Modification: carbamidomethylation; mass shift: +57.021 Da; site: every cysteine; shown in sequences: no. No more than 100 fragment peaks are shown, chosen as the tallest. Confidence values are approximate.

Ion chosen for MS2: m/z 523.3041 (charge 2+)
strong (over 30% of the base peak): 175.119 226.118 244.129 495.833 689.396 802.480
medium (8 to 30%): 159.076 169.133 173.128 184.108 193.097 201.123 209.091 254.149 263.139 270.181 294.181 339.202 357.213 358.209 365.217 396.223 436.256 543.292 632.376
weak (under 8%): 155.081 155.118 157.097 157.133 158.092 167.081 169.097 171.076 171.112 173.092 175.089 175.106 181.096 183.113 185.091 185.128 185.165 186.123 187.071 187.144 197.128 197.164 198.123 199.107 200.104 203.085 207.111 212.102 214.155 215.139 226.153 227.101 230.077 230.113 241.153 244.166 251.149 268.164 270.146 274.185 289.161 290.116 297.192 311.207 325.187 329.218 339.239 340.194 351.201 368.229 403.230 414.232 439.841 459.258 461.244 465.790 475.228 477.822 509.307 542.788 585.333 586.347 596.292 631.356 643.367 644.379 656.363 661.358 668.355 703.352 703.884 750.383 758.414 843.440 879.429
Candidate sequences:
- DKIGPVAAFK, 99%
Modifications: none
Formula: C49H80N12O13
Share of listed intensity explained: 45%
Precursor neutral mass: 1044.594 Da
Annotated peaks: internal GP (155.081) | internal PV-CO (169.133) | internal IG (171.112) | internal PV (197.128) | b2-H2O+ (226.118) | b2-NH3+ (227.101) | b2+ (244.129) | internal GPV (254.149) | y5++ (268.164) | y2+ (294.181) | internal GPVA (325.187) | a3+ (329.218) | b3-H2O+ (339.202) | b3+ (357.213) | y3+ (365.217) | b4-H2O+ (396.223) | b4+ (414.232) | y4+ (436.256) | y9++ (465.790) | y6+ (632.376) | y7+ (689.396) | y8+ (802.480)

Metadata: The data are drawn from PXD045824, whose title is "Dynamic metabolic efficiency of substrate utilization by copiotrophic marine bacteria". Species in the dataset: Alteromonas macleodii and Ruegeria pomeroyi DSS-3. Conditions of this sample: strain: DSS-3; material: cells; medium: acetate. Protease: trypsin. The mass spectrometer was Orbitrap Fusion.